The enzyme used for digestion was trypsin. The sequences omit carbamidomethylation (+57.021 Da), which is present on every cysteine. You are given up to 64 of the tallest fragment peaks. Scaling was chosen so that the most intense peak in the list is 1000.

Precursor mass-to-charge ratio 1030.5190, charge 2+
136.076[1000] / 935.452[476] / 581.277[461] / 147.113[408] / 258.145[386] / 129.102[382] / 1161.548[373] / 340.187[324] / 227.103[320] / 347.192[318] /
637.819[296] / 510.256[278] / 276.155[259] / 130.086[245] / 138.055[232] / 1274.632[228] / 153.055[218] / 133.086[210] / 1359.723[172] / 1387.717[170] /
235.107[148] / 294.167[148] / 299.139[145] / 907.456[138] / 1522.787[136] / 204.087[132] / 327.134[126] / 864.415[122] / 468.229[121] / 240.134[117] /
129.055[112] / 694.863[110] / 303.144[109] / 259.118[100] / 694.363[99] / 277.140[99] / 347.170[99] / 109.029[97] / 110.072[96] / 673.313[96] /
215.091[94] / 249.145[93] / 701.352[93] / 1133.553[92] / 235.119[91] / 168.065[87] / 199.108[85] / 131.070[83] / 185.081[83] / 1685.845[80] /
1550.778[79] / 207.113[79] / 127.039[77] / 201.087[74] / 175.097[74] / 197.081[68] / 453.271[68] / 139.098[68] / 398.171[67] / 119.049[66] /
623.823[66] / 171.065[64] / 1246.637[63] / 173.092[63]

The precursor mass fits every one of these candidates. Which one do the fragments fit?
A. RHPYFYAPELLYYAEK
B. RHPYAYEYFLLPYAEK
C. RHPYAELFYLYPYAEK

Answer A: RHPYFYAPELLYYAEK.

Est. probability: 0.99
Assignments:
ion	m/z
imm(H)	110.07
y1-H2O	129.10
y1-NH3	130.09
imm(Y)	136.08
y1	147.11
int. AE-CO	173.09
int. PE-CO	199.11
int. AE	201.09
int. YA-CO	207.11
int. PE	227.10
int. YA	235.11
int. HP	235.12
y2-H2O	258.15
y2	276.16
b2-NH3	277.14
b2	294.17
int. YY-CO	299.14
int. YY	327.13
int. PEL	340.19
y3	347.19
int. YYA	398.17
int. PELL	453.27
y4	510.26
b9++	581.28
b10++	637.82
y5	673.31
b11++	694.36
b11++ 13C	694.86
b5	701.35
b6	864.42
a7	907.46
b7	935.45
a9	1133.55
b9	1161.55
a10	1246.64
b10	1274.63
a11	1359.72
b11	1387.72
a12	1522.79
b12	1550.78